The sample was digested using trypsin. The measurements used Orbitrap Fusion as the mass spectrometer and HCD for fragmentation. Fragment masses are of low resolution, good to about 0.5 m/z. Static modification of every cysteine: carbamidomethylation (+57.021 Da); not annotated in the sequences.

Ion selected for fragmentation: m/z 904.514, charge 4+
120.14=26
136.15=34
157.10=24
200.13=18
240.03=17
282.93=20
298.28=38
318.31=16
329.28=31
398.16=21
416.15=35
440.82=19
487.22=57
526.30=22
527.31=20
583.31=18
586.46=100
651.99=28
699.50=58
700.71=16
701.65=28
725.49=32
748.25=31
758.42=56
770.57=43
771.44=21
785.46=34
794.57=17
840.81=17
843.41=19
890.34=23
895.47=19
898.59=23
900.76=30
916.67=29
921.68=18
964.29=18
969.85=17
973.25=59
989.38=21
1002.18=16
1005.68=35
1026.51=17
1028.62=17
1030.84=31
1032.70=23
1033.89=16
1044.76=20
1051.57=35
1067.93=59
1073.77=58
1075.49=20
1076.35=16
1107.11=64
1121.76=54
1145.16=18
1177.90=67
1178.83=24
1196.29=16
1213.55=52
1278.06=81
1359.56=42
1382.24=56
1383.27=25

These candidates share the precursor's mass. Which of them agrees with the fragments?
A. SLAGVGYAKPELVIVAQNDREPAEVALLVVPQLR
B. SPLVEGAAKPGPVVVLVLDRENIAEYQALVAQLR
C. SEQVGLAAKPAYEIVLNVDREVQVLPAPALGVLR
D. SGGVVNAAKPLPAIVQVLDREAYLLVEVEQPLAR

B.

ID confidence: secure
Explained peaks: 416.15 -> y3+, 487.22 -> y4+, 586.46 -> y5+, 699.50 -> y6+, 770.57 -> y7+, 898.59 -> y8+, 1051.57 -> y18++, 1382.24 -> y25++, 964.29 -> y26+++, 1030.84 -> y29+++, 1073.77 -> y30+++, 298.28 -> b3+, 526.30 -> b5+, 583.31 -> b6+, 725.49 -> b8+, 651.99 -> b14++, 701.65 -> b15++, 1177.90 -> b23++, 1213.55 -> b24++, 1278.06 -> b25++, 1359.56 -> b26++, 973.25 -> b28+++, 157.10 -> a2+ or y1-H2O+, 921.68 -> b19++ or y25+++, 136.15 -> Y immonium, 771.44 -> y7+ isotope